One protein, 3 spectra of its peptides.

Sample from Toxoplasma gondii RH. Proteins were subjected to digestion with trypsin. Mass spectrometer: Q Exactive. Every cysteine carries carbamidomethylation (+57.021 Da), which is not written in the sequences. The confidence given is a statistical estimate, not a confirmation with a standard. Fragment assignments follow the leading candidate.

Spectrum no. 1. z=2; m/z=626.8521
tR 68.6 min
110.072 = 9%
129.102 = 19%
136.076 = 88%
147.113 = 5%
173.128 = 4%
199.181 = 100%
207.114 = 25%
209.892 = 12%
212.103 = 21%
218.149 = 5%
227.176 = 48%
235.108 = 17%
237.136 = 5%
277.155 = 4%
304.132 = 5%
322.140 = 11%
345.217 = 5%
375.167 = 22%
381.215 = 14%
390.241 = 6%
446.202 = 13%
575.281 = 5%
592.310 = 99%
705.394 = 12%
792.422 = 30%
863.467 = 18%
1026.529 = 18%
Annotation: 147.113 (y1) | 218.149 (y2) | 381.215 (y3) | 592.310 (y5) | 705.394 (y6) | 792.422 (y7) | 863.467 (y8) | 1026.529 (y9) | 227.176 (b2) | 390.241 (b3) | 129.102 (y1-H2O) | 575.281 (y5-NH3) | 199.181 (a2) | 207.114 (int. YA-CO) | 212.103 (int. PN) | 235.108 (int. YA) | 277.155 (int. LY) | 304.132 (int. YAS-H2O) | 322.140 (int. YAS) | 375.167 (int. PNY) | 446.202 (int. PNYA) | 136.076 (Imm-Y)
Likeliest peptide: LLYASLPNYAK
Confidence: near certain

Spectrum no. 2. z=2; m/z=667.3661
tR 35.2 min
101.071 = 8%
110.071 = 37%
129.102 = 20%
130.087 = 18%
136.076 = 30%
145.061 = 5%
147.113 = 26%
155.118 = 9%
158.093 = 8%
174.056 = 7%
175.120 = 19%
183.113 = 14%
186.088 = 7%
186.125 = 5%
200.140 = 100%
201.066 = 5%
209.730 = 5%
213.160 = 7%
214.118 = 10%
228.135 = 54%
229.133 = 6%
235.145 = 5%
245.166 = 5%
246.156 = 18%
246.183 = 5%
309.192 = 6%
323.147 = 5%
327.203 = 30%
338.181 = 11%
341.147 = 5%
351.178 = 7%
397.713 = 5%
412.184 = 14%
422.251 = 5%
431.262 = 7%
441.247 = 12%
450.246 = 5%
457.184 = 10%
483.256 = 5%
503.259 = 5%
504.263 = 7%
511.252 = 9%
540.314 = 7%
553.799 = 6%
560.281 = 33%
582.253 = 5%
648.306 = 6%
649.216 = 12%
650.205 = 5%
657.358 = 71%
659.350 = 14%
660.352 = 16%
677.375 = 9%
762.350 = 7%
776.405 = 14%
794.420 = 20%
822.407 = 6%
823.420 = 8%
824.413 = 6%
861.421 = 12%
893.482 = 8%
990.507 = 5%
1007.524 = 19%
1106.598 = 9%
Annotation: 147.113 (y1) | 246.183 (y2) | 431.262 (y4) | 657.358 (y6) | 794.420 (y7) | 397.713 (y7++) | 893.482 (y8) | 1007.524 (y9) | 504.263 (y9++) | 1106.598 (y10) | 553.799 (y10++) | 228.135 (b2) | 327.203 (b3) | 441.247 (b4) | 540.314 (b5) | 677.375 (b6) | 129.102 (y1-H2O) | 130.087 (y1-NH3) | 776.405 (y7-H2O) | 990.507 (y9-NH3) | 309.192 (b3-H2O) | 660.352 (b6-NH3) | 200.140 (a2) | 158.093 (int. NA-CO) | 186.088 (int. NA) | 186.125 (int. VN-CO) | 213.160 (int. LV) | 214.118 (int. VN) | 341.147 (int. PEN) | 351.178 (int. NVH) | 412.184 (int. PENA) | 450.246 (int. VNVH) | 511.252 (int. PENAV) | 110.071 (Imm-H)
Likeliest peptide: NLVNVHPENAVK
Confidence: near certain

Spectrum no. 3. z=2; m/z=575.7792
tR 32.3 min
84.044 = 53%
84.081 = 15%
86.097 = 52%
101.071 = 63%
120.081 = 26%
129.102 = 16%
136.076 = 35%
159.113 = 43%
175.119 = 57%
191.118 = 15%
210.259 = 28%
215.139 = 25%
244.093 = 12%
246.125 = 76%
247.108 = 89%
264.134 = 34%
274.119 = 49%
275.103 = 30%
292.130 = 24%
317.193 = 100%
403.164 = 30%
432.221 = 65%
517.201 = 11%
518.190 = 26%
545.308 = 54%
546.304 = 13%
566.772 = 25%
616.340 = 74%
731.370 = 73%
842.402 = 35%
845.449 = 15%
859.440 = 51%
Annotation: 175.119 (y1) | 317.193 (y3) | 432.221 (y4) | 545.308 (y5) | 616.340 (y6) | 731.370 (y7) | 292.130 (b2) | 842.402 (y8-NH3) | 274.119 (b2-H2O) | 275.103 (b2-NH3) | 403.164 (b3-NH3) | 517.201 (b4-H2O) | 518.190 (b4-NH3) | 101.071 (a1) | 264.134 (a2) | 566.772 (precursor-H2O++) | 244.093 (int. QD) | 84.044 (Imm-Q-NH3) | 86.097 (Imm-L/I) | 136.076 (Imm-Y)
Likeliest peptide: QYQDAIDAAR
Confidence: near certain

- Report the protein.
  Clathrin heavy chain (BN1205_084360, B9PTE8).